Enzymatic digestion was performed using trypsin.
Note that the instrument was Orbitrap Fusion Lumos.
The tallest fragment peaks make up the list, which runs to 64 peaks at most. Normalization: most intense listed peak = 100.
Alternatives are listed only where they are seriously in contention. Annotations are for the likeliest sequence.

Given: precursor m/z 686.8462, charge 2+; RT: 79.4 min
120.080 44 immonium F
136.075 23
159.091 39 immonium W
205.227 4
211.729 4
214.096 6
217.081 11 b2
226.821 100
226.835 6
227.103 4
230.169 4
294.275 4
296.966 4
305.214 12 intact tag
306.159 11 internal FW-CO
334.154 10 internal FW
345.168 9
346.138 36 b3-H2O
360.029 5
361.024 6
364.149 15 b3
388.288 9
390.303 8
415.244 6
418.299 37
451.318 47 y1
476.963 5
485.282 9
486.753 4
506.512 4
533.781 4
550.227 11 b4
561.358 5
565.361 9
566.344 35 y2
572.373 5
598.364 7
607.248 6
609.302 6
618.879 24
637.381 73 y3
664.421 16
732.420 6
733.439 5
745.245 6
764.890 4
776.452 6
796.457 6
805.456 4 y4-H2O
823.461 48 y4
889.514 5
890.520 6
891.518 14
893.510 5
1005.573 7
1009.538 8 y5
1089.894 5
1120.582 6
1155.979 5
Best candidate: DTFWWADK[TMTpro] (almost certain)
Error: -0.4 ppm
Bond coverage: 6 of 7
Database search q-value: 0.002
Observed mass: 1371.678 Da
Order not shown by the fragments: D1-T2